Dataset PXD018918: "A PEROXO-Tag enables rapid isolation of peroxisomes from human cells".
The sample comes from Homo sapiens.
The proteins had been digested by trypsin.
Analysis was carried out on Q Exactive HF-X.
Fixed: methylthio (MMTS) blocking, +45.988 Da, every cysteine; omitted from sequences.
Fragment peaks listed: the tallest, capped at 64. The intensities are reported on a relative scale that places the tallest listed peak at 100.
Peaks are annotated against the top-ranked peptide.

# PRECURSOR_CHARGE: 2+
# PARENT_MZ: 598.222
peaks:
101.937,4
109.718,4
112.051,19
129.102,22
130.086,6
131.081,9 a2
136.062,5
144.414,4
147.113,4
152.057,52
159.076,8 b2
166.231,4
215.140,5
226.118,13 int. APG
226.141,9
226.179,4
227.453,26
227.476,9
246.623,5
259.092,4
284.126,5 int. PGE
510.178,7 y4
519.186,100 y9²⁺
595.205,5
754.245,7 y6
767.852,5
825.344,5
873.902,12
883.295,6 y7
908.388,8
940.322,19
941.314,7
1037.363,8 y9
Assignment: SAPGEDEECGR (confidence 0.99)
Share of listed intensity explained: 40%
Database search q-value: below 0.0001
Taxon: Homo sapiens
Order not fixed by the main ion series: S1-A2, P3-G4, D6-E7, E8-R11